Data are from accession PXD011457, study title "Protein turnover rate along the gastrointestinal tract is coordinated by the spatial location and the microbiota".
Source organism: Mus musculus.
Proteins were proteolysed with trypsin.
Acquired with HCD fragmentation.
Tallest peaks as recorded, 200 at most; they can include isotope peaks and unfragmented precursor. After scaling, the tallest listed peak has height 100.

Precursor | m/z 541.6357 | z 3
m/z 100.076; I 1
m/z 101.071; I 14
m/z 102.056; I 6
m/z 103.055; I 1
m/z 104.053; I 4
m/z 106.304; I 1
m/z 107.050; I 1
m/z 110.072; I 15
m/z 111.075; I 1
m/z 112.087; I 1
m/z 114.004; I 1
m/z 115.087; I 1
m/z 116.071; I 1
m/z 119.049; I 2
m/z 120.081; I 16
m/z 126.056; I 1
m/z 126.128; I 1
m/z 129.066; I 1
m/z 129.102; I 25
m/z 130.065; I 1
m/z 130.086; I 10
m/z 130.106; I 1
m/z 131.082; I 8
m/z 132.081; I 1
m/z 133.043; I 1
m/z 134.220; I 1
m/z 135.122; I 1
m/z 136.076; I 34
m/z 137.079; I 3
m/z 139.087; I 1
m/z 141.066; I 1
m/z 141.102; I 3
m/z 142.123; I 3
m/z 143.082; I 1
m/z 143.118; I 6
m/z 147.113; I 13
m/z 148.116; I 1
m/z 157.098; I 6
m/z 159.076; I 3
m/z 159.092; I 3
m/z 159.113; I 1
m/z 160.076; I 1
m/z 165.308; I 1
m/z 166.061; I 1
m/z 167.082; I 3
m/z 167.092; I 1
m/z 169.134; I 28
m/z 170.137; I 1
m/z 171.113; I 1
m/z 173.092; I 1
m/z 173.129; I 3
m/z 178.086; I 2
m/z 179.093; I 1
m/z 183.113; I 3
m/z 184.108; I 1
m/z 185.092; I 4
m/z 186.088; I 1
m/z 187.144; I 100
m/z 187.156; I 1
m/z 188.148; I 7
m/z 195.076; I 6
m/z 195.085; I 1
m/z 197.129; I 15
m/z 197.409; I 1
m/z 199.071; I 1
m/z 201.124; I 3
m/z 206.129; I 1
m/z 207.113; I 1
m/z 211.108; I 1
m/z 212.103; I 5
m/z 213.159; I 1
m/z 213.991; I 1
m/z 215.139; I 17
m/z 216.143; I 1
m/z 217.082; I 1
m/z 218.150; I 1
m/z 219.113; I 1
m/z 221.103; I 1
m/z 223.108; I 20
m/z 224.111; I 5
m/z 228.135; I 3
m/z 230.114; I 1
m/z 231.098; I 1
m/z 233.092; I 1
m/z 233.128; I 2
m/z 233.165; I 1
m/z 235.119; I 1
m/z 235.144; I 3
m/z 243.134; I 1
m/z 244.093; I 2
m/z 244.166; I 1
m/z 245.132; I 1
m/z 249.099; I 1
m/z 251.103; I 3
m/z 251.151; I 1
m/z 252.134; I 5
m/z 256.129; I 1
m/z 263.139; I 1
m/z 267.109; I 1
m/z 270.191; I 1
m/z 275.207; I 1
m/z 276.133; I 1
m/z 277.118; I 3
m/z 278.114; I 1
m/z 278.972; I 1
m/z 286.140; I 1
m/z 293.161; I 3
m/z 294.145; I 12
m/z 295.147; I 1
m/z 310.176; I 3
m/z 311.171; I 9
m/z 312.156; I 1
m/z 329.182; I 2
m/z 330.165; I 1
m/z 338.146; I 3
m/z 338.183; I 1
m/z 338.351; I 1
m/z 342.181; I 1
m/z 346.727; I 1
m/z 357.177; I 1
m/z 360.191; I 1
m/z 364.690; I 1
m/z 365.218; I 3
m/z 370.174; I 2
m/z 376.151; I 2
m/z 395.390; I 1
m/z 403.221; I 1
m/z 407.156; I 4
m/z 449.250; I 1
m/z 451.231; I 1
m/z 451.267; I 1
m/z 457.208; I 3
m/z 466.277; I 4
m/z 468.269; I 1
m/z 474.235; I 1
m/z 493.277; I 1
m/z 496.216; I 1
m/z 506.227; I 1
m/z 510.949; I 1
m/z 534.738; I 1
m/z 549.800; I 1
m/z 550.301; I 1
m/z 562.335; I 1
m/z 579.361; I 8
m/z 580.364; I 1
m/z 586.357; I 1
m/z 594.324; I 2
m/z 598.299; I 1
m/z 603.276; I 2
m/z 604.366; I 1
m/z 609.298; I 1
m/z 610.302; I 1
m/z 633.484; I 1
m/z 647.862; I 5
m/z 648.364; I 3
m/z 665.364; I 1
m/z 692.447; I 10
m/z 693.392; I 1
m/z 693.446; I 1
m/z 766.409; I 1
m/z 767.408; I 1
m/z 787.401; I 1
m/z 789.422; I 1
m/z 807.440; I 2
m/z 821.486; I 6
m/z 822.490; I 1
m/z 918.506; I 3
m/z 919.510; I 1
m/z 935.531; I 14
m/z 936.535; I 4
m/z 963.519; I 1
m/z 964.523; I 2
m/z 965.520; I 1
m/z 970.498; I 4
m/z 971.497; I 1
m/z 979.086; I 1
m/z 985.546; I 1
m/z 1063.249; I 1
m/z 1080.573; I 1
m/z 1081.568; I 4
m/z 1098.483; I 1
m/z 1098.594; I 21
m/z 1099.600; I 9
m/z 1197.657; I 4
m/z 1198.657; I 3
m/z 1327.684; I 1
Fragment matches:
y1 +K 147.113
y2 +Y 310.176
y3 +R 466.277
y4 +L 579.361
y5 +I 692.447
y5^2 346.727
y6 +E 821.486
y7 +N 935.531
y7^2 468.269
y8 +Y 1098.594
y8^2 549.800
y9 +V 1197.657
y10^2 +P 647.862
b2 +TL 215.139
b3 +N 329.182
y1-18 129.102
y1-17 130.086
y3-17 449.250
y4-17 562.335
y7-17 918.506
y8-17 1081.568
b2-18 197.129
b3-18 311.171
b3-17 312.156
a2 187.144
internal NP-28 184.108
internal NP 212.103
internal LN 228.135
internal VY-28 235.144
internal EI 243.134
internal NE 244.093
internal VY 263.139
internal LR 270.191
internal YN 278.114
internal NEI 357.177
internal PVY 360.191
internal YNE 407.156
internal NPVY 474.235
internal VYNE 506.227
internal PVYNE 603.276
Imm-E 102.056
Imm-R-17 112.087
Imm-Y 136.076
y1-18 M+1 130.106
Imm-Y M+1 137.079
y1 M+1 148.116
a2 M+1 188.148
b2 M+1 216.143
y8^2 M+1 550.301
y4 M+1 580.364
y10^2 M+1 648.364
y5 M+1 693.446
y6 M+1 822.490
y7-17 M+1 919.510
y7 M+1 936.535
y8 M+1 1099.600
y9 M+1 1198.657
Proposed peptide: TLNPVYNEILRYK [confident]
Chemical formula: C75H119N19O21
Mass error: +1.5 ppm
Protein match: Synaptotagmin-like protein 2 (Sytl2, Q99N50)
Species: Mus musculus
Precursor neutral mass: 1621.885 Da
Residues whose order the peaks leave open: T1-L2